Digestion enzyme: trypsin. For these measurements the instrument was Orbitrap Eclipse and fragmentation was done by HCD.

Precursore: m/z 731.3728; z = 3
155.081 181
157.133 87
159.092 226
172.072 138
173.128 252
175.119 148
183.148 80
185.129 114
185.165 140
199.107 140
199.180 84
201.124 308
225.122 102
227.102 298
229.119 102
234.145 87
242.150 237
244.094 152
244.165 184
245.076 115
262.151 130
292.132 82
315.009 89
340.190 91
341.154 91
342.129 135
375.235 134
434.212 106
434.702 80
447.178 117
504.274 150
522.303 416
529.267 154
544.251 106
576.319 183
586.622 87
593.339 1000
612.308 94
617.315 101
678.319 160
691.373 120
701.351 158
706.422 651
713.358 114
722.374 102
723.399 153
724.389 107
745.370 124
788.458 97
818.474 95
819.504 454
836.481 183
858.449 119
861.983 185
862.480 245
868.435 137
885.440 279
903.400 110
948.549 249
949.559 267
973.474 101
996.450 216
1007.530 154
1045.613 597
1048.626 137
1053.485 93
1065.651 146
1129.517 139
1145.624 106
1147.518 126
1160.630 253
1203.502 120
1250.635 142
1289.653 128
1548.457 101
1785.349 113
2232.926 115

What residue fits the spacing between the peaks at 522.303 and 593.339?
The gap comes to 71.036. The residue that fits is alanine (A), residue mass 71.037.

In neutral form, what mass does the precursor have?
A neutral mass of 2191.097 Da follows from (m/z − 1.00728) × 3.

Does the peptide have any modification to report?
No modifications to list.

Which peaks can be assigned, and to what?
y1 +R 175.119 | y2 +S 262.151 | y3 +L 375.235 | y4 +F 522.303 | y5 +A 593.339 | y6 +L 706.422 | y7 +L 819.504 | y8 +E 948.549 | y9 +P 1045.613 | y10 +D 1160.630 | b2 +LQ 242.150 | b5 +DTA 529.267 | b7 +TA 701.351 | b11 1147.518 | y5-NH3 576.319 | b2-NH3 225.122 | b9-H2O 885.440 | int. LA-CO 157.133 | int. LS-CO 173.128 | int. LA 185.129 | int. PE-CO 199.107 | int. LS 201.124 | int. PE 227.102 | int. QD 244.094 | int. ED 245.076 | int. EDP 342.129 | y8 M+1 949.559

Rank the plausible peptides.
LQDTATATTEDPELLAFLSR - 99%

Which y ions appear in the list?
y1, y2, y3, y4, y5, y6, y7, y8, y9 and y10.

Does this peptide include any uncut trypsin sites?
No missed cleavages.